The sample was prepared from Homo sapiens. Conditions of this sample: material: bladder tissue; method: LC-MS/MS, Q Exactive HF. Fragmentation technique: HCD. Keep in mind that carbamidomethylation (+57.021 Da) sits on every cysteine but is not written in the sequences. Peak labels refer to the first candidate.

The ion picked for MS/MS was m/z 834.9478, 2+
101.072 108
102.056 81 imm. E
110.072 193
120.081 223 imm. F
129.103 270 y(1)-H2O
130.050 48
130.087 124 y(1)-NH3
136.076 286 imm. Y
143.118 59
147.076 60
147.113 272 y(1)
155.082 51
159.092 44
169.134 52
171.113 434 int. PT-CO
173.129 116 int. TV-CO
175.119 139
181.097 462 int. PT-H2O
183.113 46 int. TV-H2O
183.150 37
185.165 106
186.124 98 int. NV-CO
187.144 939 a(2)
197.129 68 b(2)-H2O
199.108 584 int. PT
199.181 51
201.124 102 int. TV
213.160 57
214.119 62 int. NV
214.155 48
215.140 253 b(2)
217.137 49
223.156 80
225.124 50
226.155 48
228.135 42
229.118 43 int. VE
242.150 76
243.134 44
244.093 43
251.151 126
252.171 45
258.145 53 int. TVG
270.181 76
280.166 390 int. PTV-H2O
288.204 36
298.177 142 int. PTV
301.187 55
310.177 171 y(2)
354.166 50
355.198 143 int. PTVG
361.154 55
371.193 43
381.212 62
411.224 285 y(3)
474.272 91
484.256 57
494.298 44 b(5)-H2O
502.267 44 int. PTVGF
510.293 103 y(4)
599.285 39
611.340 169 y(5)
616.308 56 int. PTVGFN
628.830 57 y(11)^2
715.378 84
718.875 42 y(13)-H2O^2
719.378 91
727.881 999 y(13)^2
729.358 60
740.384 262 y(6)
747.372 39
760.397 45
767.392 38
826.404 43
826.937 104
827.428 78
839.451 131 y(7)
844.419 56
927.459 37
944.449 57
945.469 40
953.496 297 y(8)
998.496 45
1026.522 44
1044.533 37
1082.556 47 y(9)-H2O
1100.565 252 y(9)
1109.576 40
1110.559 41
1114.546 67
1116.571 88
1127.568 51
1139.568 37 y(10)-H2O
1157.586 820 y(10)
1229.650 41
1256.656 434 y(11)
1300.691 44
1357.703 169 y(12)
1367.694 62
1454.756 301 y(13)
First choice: TIPTVGFNVETVTYK
Confidence: 99%
Molecular formula: C77H121N17O24
Precursor mass error: +2.4 ppm
Share of listed intensity explained: 74%
Backbone bonds with an ion: 13 of 14
From protein: ADP-ribosylation factor 6 (ARF6, P62330)
Residues whose order the peaks leave open: T1-I2